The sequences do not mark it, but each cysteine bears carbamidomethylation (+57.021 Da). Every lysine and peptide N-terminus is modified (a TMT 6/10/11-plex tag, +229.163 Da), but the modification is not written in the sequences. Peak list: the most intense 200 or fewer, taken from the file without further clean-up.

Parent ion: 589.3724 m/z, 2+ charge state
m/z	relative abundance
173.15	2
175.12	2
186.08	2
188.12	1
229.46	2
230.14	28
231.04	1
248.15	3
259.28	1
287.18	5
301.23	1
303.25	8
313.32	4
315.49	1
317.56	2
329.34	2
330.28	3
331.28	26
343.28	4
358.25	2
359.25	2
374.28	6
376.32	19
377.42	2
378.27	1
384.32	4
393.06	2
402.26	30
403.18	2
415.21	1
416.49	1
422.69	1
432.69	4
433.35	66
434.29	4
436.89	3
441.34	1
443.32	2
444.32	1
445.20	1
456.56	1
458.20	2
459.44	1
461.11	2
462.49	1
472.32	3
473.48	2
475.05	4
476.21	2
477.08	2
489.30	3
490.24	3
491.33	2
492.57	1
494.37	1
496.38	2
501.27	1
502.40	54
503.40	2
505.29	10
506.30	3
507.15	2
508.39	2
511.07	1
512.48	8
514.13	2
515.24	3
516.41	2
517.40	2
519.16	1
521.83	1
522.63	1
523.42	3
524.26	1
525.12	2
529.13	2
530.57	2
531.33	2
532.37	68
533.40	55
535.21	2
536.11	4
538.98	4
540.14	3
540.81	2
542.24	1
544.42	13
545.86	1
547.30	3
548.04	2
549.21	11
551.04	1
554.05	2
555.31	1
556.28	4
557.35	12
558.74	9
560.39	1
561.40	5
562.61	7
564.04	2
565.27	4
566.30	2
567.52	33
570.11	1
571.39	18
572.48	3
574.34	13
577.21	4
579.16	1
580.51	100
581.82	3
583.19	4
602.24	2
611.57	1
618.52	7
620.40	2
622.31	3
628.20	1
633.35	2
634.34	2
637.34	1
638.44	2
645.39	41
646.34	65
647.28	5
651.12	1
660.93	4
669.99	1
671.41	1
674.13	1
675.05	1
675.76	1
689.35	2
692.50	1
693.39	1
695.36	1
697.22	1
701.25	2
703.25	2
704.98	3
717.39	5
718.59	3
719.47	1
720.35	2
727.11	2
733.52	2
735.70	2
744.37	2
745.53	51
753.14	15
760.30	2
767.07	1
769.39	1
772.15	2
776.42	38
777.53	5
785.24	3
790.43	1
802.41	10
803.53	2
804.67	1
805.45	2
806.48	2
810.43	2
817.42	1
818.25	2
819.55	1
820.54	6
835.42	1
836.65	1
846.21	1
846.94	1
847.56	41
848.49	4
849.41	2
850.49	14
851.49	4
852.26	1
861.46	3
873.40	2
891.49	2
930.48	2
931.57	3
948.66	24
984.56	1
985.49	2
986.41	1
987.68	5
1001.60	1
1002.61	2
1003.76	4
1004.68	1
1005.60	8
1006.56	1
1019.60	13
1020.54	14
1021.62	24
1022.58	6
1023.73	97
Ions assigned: 376.32: y1 | 433.35: y2 | 532.37: y3 | 645.39: y4 | 776.42: y5 | 847.56: y6 | 331.28: b1 | 402.26: b2 | 646.34: b4 | 745.53: b5 | 802.41: b6 | 358.25: y1-18 | 384.32: b2-18 | 303.25: a1 | 374.28: a2 | 505.29: a3 | 580.51: parent-18^2 | 377.42: y1+i | 403.18: b2+i | 434.29: y2+i | 647.28: b4+i | 777.53: y5+i | 803.53: b6+i | 848.49: y6+i
Suggested sequence: TAMLVGK, confident
Formula: C47[13C]8H98N10[15N]2O13S; Calculated mass: 1176.7306 Da; Matched intensity: 43%; Bonds covered: 6 of 6; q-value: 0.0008; Taxon: Homo sapiens; Neutral mass: 1176.730 Da; Cleavage: one end was not made by the enzyme; Order not shown by the fragments: none

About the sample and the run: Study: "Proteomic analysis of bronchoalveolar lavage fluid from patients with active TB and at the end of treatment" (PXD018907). Biological source: Homo sapiens. Proteins were proteolysed with trypsin. Peptides were fragmented with CID and the spectra were recorded on Orbitrap Fusion Lumos. Fragment m/z values are accurate only to about 0.5.